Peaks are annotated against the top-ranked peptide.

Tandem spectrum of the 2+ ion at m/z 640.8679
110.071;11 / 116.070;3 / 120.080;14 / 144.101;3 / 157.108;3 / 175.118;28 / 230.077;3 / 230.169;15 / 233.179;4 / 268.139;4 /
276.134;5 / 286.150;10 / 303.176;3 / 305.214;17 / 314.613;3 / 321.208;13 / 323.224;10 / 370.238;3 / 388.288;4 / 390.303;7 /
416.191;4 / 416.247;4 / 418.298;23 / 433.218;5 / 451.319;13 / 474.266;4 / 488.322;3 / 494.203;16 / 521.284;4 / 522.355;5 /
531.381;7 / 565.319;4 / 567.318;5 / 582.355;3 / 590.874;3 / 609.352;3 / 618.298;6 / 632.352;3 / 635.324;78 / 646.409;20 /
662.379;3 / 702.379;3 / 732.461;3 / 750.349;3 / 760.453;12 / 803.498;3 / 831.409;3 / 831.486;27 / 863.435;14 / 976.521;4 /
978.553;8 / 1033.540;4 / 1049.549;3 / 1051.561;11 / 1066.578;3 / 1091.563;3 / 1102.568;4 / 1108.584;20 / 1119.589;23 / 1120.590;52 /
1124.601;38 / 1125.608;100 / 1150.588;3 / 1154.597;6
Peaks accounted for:
m/z 635.324: y5
m/z 175.118: y1
m/z 831.486: b5
m/z 418.298: b1
m/z 646.409: b3
m/z 305.214: cleaved tag
m/z 863.435: y7
m/z 120.080: imm F
m/z 760.453: b4
m/z 286.150: y2-17
m/z 978.553: b6
m/z 531.381: b2
m/z 390.303: a1
m/z 618.298: y5-17
m/z 433.218: y3-17
m/z 521.284: y4
m/z 632.352: prec-17^2
m/z 750.349: y6
m/z 303.176: y2
m/z 157.108: y1-18
Likeliest peptide: (tmtpro)-LLDNAFQR (confident)
Mods: a TMTpro tag on the N-terminus | Chemical formula: C51[13C]7H94N14[15N]2O16 | Theoretical neutral mass: 1279.7209 Da | Mass error: +0.3 ppm | Bond coverage: 7 of 7 | Protein's organism: Mus musculus | Measured neutral mass: 1279.721 Da | Order not fixed by the main ion series: none

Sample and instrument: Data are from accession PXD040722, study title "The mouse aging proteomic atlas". Source species: Mus musculus. Digestion was done with trypsin. MS/MS acquired on Orbitrap Fusion Lumos.